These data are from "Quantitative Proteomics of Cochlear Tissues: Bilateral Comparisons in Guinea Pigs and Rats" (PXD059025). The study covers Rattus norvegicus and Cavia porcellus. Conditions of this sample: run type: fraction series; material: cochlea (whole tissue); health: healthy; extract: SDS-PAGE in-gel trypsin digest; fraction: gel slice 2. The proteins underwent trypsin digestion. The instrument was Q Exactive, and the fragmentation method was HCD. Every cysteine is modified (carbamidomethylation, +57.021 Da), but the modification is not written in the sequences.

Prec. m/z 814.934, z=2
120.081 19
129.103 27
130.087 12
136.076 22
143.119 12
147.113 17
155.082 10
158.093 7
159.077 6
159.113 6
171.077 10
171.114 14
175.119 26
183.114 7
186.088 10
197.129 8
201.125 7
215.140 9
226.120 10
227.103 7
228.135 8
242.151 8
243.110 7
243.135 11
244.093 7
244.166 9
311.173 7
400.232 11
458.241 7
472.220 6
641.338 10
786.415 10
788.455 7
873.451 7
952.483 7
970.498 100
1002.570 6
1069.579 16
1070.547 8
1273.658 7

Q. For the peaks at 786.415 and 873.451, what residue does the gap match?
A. A gap of 87.036 fits serine (S), residue mass 87.032.

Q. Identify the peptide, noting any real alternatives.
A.
1. GLGQGFVPSPTSTPAGR: 0.99

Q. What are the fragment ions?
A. y10 = 970.498; y1 = 175.119; imm(F) = 120.081; b2 = 171.114; a2 = 143.119; y4 = 400.232; y8 = 786.415; b7-H2O = 641.338; internal-PAG = 226.120; internal-GQ = 186.088; internal-VP = 197.129; b3 = 228.135; internal-GQG = 243.110; y13 = 1273.658; y1-NH3 = 158.093; y9 = 873.451; y10-H2O = 952.483

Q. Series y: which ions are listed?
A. y1, y4, y8, y9, y10 and y13.

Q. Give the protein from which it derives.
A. Valine--tRNA ligase (VARS1, A0A286XJV4, Cavia porcellus), residues 963 to 979.

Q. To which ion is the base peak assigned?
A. m/z 970.498 corresponds to y10, i.e. the last 10 residues (PSPTSTPAGR), charge 1+.

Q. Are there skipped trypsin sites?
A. Count: 0.